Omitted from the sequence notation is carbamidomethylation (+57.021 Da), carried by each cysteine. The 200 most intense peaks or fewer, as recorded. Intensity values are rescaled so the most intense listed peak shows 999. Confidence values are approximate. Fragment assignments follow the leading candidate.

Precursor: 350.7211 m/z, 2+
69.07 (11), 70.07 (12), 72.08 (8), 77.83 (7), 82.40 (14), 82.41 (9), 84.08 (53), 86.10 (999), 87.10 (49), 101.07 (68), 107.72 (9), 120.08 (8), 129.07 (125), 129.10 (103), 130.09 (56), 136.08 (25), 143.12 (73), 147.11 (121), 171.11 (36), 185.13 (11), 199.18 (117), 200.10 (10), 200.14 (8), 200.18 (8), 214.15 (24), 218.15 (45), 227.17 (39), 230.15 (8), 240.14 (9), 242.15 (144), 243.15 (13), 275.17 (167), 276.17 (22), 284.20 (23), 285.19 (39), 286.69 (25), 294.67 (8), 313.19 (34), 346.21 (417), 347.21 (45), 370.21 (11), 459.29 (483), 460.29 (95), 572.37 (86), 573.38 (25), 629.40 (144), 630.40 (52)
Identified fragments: 84.08 (imm(K-NH3)), 86.10 (imm(L/I)), 87.10 (imm(L/I) iso1), 101.07 (a(2)), 129.07 (b(2)), 129.10 (y(1)-H2O), 130.09 (y(1)-NH3), 143.12 (int GI-CO), 147.11 (y(1)), 171.11 (int GI), 185.13 (int IA), 199.18 (int II-CO), 200.10 (int AGA), 200.14 (y(2)-H2O), 200.18 (int II-CO iso1), 214.15 (a(3)), 218.15 (y(2)), 227.17 (int II), 230.15 (y(5)²⁺), 242.15 (b(3)), 243.15 (b(3) iso1), 275.17 (y(3)), 276.17 (y(3) iso1), 284.20 (int GII), 286.69 (y(6)²⁺), 313.19 (int IAGA), 346.21 (y(4)), 347.21 (y(4) iso1), 459.29 (y(5)), 460.29 (y(5) iso1), 572.37 (y(6)), 573.38 (y(6) iso1), 629.40 (y(7)), 630.40 (y(7) iso1)
Candidates, best first:
* AGIIAGAK: 0.99
Modifications: none
Elemental formula: C31H57N9O9
Matched intensity: 96%
Backbone bonds with an ion: 7 of 7
Protein match: Tr-type G domain-containing protein (A0A7M7G7I0)
Protein positions: 43-50
Measured neutral mass: 699.428 Da

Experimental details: The specimen is from Nasonia vitripennis. The proteins were cleaved with trypsin. Instrument for these spectra: Q Exactive HF.